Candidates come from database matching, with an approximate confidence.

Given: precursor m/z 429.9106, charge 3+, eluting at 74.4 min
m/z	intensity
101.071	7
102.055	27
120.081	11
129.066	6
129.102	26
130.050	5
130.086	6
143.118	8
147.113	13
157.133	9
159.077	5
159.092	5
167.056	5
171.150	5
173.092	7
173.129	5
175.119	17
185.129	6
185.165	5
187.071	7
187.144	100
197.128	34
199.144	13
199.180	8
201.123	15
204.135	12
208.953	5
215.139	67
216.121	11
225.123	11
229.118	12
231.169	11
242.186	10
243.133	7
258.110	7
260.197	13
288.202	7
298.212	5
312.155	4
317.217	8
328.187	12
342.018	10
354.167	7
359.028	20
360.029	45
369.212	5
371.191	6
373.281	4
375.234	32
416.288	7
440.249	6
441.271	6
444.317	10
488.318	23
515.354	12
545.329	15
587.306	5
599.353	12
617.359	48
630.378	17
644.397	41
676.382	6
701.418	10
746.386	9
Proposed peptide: TLATAEADAAIIK
Posterior probability: 99%
Mods: none
Formula: C56H98N14O20
Mass error: +1.4 ppm
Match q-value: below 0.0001
Observed mass: 1286.710 Da
Residues whose order the peaks leave open: T1-L2, A3-E6
Fragment annotation:
y3++: 187.144
b2+: 215.139
b2-H2O+: 197.128
immonium E: 102.055
y1-H2O+: 129.102
y6+: 630.378
y2+: 260.197
y1+: 147.113
y5+: 515.354
y7+: 701.418
y4+: 444.317
y2-H2O+: 242.186
int ADA: 258.110
b5-H2O+: 440.249
y1-NH3+: 130.086
int DAAI: 371.191
b4-H2O+: 369.212
int AII: 298.212
b6+: 587.306
y3+: 373.281

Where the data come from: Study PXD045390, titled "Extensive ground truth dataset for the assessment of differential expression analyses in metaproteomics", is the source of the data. The enzyme used for digestion was trypsin. Note that the data were acquired on Orbitrap Exploris 480 with HCD fragmentation.